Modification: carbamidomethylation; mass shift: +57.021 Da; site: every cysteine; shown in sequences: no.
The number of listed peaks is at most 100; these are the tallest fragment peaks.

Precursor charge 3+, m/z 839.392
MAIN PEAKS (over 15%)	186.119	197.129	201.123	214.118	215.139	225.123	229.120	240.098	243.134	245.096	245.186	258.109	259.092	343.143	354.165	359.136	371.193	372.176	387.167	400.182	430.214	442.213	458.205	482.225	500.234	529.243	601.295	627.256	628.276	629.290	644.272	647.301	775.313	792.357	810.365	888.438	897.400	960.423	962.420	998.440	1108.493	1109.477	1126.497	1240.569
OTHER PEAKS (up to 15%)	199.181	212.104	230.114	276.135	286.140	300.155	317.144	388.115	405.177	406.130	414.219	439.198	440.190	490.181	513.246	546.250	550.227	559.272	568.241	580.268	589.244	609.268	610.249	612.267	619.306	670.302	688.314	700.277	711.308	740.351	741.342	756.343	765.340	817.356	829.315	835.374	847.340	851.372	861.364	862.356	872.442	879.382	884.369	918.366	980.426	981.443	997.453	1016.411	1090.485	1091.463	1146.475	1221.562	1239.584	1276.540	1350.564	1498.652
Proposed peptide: EIEQFYSTQIEEMPM[Oxidation]NVADLI [0.80]; or EIEQFYSTQIEEM[Oxidation]PMNVADLI [0.20]
Labelled peaks (best match): 245.186 y2, 888.438 y8, 243.134 b2, 372.176 b3, 500.234 b4, 647.301 b5, 810.365 b6, 897.400 b7, 998.440 b8, 1126.497 b9, 1239.584 b10, 225.123 b2-H2O, 354.165 b3-H2O, 482.225 b4-H2O, 629.290 b5-H2O, 792.357 b6-H2O, 879.382 b7-H2O, 980.426 b8-H2O, 1108.493 b9-H2O, 1109.477 b9-NH3, 1221.562 b10-H2O, 215.139 a2, 619.306 a5, 286.140 VAD internal, 300.155 ADL internal, 317.144 STQ internal, 359.136 PM[Oxidation]N internal, 371.193 IEQ internal, 387.167 EQF-H2O internal, 400.182 NVAD internal, 405.177 EQF internal, 439.198 QFY internal, 458.205 PM[Oxidation]NV internal, 490.181 MPM[Oxidation]N internal, 529.243 PM[Oxidation]NVA internal, 568.241 EQFY internal, 644.272 PM[Oxidation]NVAD internal

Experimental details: The sample is from Sordaria macrospora. Conditions of this sample: strain: R19027 (wild type); genotype: wild type; genome: PRJNA391581; material: mycelium; time: 7 days; medium: BMM liquid medium; method: trypsin digestion, pH 8. Peptides were produced with trypsin as the protease.